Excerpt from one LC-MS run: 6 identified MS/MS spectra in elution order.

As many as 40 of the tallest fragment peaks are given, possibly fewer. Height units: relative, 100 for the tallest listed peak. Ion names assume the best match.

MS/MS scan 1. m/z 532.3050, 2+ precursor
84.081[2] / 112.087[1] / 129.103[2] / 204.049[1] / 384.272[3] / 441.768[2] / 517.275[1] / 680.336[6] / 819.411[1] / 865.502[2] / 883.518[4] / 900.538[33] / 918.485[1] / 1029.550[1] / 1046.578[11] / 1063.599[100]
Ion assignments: 680.336 y6, 384.272 b3, 441.768 b8++, 819.411 y7-NH3, 918.485 y8-NH3, 865.502 b8-NH3, 1063.599 parent, 84.081 imm. K-NH3, 112.087 imm. R-NH3
Best candidate: KVRPSASRY (prob. 90%)
Molecular formula: C46H78N16O13; Precursor error: +1.9 ppm; Share of listed intensity explained: 69%; Neutral mass: 1062.595 Da

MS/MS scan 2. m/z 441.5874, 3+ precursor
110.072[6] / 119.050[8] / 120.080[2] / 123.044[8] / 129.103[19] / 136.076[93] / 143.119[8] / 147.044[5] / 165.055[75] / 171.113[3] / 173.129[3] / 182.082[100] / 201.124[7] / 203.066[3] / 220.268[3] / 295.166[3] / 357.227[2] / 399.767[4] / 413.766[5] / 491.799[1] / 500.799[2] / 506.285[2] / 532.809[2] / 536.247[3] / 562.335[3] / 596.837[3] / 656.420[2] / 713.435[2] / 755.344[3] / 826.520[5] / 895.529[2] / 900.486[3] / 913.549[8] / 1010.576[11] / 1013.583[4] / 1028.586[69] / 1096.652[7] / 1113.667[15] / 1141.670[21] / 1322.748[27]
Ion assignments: 182.082 y1, 295.166 y2, 656.420 b6, 713.435 b7, 357.227 b7++, 826.520 b8, 413.766 b8++, 913.549 b9, 1028.586 b10, 1141.670 b11, 1010.576 b10-H2O, 506.285 b10-NH3++, 562.335 b11-H2O++, 1113.667 a11, 1322.748 parent, 143.119 internal GL-CO, 171.113 internal GL, 173.129 internal LS-CO, 201.124 internal LS, 203.066 internal SD, 136.076 imm. Y
Best candidate: KARKTAGLSDLY (prob. 99%)
Molecular formula: C58H99N17O18; Precursor error: +3.8 ppm; Share of listed intensity explained: 71%; Neutral mass: 1321.740 Da

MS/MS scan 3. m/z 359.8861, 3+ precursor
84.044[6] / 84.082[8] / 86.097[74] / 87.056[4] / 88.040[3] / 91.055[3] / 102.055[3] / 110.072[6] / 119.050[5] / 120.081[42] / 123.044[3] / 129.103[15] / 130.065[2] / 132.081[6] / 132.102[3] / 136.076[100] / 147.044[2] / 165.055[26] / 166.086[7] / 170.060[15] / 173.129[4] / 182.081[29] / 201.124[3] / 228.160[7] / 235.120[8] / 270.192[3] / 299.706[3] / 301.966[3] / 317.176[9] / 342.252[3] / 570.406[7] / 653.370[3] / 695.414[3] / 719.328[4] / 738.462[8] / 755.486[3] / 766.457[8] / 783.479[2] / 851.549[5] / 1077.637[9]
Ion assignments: 182.081 y1, 270.192 b2, 299.706 b5++, 1077.637 parent, 173.129 internal SI-CO, 201.124 internal SI, 84.082 imm. K-NH3, 86.097 imm. L/I, 87.056 imm. N, 136.076 imm. Y
Best candidate: RIKSILNAY (prob. 90%)
Molecular formula: C49H84N14O13; Precursor error: +2.1 ppm; Share of listed intensity explained: 51%; Neutral mass: 1076.636 Da

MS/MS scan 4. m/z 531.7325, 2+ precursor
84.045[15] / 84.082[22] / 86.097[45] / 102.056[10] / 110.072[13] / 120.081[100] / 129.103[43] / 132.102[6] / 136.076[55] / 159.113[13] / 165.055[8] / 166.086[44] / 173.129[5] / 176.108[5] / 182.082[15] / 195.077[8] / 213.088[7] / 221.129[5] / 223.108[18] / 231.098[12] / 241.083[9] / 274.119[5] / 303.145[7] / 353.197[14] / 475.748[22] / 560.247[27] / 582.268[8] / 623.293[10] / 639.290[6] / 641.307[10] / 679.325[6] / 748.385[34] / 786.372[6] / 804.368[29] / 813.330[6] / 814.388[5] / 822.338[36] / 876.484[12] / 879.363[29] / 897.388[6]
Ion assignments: 166.086 y1, 223.108 y2, 641.307 y5, 804.368 y6, 623.293 y5-H2O, 241.083 b2-H2O, 560.247 b4-H2O, 822.338 b6-H2O, 879.363 b7-H2O, 102.056 a1, 231.098 a2, 582.268 internal YRFD, 84.045 imm. E-H2O, 120.081 imm. F, 136.076 imm. Y
Best candidate: EEYRFDGF (prob. 99%)
Molecular formula: C49H63N11O16; Precursor error: +4.7 ppm; Share of listed intensity explained: 56%; Neutral mass: 1061.450 Da

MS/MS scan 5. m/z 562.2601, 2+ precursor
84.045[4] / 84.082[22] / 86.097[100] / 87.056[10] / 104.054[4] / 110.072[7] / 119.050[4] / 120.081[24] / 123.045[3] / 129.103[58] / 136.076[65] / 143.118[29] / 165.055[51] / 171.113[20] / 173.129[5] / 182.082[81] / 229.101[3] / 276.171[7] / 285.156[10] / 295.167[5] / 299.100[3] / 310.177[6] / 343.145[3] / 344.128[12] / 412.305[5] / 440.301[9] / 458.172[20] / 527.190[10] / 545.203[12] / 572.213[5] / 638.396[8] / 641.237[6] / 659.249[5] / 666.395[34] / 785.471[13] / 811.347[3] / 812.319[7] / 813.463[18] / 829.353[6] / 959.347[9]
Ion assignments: 182.082 y1, 295.167 y2, 171.113 b2, 285.156 b3, 829.353 b8, 811.347 b8-H2O, 812.319 b8-NH3, 143.118 a2, 229.101 internal PM, 343.145 internal NPM, 344.128 internal PMD, 458.172 internal NPMD, 545.203 internal PMDNS, 86.097 imm. L/I, 87.056 imm. N, 104.054 imm. M, 136.076 imm. Y
Best candidate: AVNPMDNSLY (prob. 90%)
Molecular formula: C48H74N12O17S; Precursor error: +3.6 ppm; Share of listed intensity explained: 55%; Neutral mass: 1122.506 Da

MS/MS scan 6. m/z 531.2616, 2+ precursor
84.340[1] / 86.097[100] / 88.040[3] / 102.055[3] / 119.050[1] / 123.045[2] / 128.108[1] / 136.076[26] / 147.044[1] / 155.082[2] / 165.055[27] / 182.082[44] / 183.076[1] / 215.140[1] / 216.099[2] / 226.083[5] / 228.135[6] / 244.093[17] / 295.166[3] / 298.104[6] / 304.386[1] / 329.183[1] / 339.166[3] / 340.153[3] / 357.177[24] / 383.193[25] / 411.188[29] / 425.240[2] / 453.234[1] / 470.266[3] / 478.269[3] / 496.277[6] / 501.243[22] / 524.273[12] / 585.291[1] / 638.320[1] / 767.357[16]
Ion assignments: 182.082 y1, 295.166 y2, 183.076 b2, 298.104 b3, 411.188 b4, 524.273 b5, 638.320 b6, 767.357 b7, 155.082 a2, 383.193 a4, 496.277 a5, 216.099 internal NE-CO, 226.083 internal NE-H2O, 228.135 internal IN, 244.093 internal NE, 339.166 internal INE-H2O, 357.177 internal INE, 86.097 imm. L/I, 88.040 imm. D, 102.055 imm. E, 136.076 imm. Y
Best candidate: [Gln->pyro-Glu]-QADLINELY (prob. 99%)
Molecular formula: C48H72N10O17; Precursor error: +0.9 ppm; Share of listed intensity explained: 82%; Neutral mass: 1060.509 Da

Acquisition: Organism of origin: Homo sapiens. Conditions of this sample: extract: MHC class I immunoprecipitated peptides. Data were acquired on peptides that had not been treated with a protease. Spectrometer: orbitrap.